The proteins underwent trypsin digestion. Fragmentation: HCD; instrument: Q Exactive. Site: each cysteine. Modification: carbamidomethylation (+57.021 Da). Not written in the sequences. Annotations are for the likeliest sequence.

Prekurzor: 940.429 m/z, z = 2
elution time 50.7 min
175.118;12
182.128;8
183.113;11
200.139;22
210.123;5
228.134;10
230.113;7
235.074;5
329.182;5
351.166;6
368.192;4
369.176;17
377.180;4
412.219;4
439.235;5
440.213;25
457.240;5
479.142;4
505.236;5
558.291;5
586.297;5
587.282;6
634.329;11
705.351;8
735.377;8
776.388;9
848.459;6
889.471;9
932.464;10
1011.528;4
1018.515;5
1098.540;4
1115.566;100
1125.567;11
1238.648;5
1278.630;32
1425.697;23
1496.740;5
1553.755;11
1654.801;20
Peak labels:
y1 +R 175.118
y5 634.329
y6 +T 735.377
y7 +I 848.459
y8 +Y 1011.528
y9 +N 1125.567
y10 +I 1238.648
b2 +SM(ox) 235.074
b4 +ED 479.142
Top hit: SM(ox)EDYINYITPQFSR
ID confidence: 90%
PTMs: oxidation on M2 | Molecular formula: C83H122N20O28S | Theoretical neutral mass: 1878.8458 Da | Explained intensity: 14% | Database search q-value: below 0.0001 | Precursor neutral mass: 1878.843 Da